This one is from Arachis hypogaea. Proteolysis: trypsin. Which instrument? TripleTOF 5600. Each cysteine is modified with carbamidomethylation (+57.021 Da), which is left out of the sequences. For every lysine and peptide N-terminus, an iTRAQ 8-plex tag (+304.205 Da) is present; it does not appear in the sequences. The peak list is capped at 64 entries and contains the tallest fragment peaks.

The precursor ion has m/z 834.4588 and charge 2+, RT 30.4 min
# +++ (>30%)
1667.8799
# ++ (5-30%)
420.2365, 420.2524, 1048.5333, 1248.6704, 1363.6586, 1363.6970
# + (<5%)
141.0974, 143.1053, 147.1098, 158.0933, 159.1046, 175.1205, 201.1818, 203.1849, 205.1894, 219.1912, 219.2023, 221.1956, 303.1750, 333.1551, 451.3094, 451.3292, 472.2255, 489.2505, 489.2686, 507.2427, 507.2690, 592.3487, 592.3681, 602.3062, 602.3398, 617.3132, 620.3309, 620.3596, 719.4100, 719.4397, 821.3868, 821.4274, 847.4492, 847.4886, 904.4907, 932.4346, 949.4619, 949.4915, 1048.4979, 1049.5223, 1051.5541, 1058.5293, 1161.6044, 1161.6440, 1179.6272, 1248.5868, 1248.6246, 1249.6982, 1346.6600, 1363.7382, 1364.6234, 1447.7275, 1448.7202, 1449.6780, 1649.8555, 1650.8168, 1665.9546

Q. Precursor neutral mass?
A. That works out to 1666.903 Da: (m/z − 1.00728) × 2.

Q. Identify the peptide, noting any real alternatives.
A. DSIVQGFQWGAR 99%

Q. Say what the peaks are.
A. y1 175.1205, y3 303.1750, y4 489.2505, y5 617.3132, y8 949.4619, y9 1048.5333, y10 1161.6044, y11 1248.6704, b1 420.2365, b2 507.2690, b3 620.3596, b4 719.4100, b5 847.4886, b6 904.4907, b7 1051.5541, b8 1179.6272, y1-NH3 158.0933, y4-NH3 472.2255, y8-NH3 932.4346, b2-H2O 489.2686, b3-H2O 602.3398, a3 592.3681, p 1667.8799, internal QGF 333.1551

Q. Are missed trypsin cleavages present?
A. None were missed.

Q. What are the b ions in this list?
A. b1, b2, b3, b4, b5, b6, b7 and b8.